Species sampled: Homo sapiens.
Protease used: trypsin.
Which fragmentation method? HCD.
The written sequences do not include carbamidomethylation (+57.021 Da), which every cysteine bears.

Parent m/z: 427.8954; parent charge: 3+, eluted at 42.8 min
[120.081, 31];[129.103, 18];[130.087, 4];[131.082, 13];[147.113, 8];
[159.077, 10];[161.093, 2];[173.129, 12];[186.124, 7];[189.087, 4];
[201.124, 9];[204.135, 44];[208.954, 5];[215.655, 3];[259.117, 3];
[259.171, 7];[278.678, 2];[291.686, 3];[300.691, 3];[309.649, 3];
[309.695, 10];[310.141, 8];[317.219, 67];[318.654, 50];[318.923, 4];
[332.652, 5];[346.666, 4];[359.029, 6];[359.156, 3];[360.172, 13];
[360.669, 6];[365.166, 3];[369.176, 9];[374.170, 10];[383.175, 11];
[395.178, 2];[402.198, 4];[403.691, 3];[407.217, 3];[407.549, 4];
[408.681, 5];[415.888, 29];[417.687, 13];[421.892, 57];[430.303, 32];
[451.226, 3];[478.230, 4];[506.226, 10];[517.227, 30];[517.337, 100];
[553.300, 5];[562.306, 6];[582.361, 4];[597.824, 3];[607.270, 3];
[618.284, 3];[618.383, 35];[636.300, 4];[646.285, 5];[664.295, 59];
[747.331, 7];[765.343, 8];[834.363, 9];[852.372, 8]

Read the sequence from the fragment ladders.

The precursor, m/z 427.8954 with charge state 3+, has neutral mass 1280.664 Da.

y ladder as read from the C-terminus, with water plus a proton (19.018) as the base:
y1 147.113: +128.095 = K
y2 204.135: +57.022 = G
y3 317.219: +113.084 = L/I
y4 430.303: +113.084 = L/I
y5 517.337: +87.034 = S
y6 618.383: +101.046 = T
Delta (MH+ - last y): 663.29 = residues left unassigned

The b-ion series, read from the N-terminus, with a start of 1.007 (one proton):
b2 159.077: +158.070 = a gap that could be A + S, or G + T
b4 402.198: +243.121 = a gap that could be D + K, or R + S
b5 517.227: +115.029 = D
b6 664.295: +147.068 = F
b7 765.343: +101.048 = T
b8 852.372: +87.029 = S

Reading, N- to C-terminus: <gap 158.070><gap 243.121>DFTSLLGK (unresolved stretches are given as masses). Mass does not tell L from I, so L stands for either.

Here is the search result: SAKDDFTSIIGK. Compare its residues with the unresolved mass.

SA weighs 158.069, for the gap of 158.070.
KD weighs 243.122, for the gap of 243.121.
Calculated mass 1280.661 Da; observed 1280.664 Da.

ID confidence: 0.99
Annotation:
120.081,F immonium
129.103,y1-H2O
130.087,y1-NH3
131.082,a2
147.113,y1
159.077,b2
161.093,internal TS-CO
173.129,internal SI-CO
186.124,y2-H2O
189.087,internal TS
201.124,internal SI
204.135,y2
215.655,y4 2+
259.117,b5 2+
259.171,y5 2+
300.691,y6-H2O 2+
309.695,y6 2+
317.219,y3
332.652,b6 2+
359.156,internal KDD
374.170,b7-H2O 2+
383.175,b7 2+
402.198,b4
417.687,b8-H2O 2+
421.892,precursor-H2O 3+
430.303,y4
506.226,internal KDDF
517.227,b5
517.337,y5
553.300,y10-H2O 2+
562.306,y10 2+
597.824,y11 2+
618.383,y6
636.300,a6
646.285,b6-H2O
664.295,b6
747.331,b7-H2O
765.343,b7
834.363,b8-H2O
852.372,b8